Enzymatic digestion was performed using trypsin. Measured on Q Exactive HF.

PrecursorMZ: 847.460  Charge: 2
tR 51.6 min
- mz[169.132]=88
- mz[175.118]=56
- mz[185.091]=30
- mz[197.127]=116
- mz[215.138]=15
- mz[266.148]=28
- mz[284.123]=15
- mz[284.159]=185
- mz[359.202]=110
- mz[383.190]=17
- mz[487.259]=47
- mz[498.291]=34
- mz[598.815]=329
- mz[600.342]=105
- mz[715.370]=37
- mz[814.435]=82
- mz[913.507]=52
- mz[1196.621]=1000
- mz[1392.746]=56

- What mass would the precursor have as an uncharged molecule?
  1692.905 Da; that is (m/z − 1.00728) times 2.

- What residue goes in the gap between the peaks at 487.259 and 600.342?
  The match is leucine or isoleucine (L/I): gap 113.083, residue mass 113.084.

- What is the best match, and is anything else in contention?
  1. LTSPVPGEVVDLQPSR (almost certain)

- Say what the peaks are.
  y_1 at 175.118, int. SP at 185.091, b_2-H2O at 197.127, b_2 at 215.138, int. PGE at 284.123, b_3-H2O at 284.159, y_3 at 359.202, int. VPGE at 383.190, y_4 at 487.259, b_5 at 498.291, y_11++ at 598.815, y_5 at 600.342, y_6 at 715.370, y_7 at 814.435, y_8 at 913.507, y_11 at 1196.621, y_13 at 1392.746

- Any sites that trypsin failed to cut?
  Zero missed sites.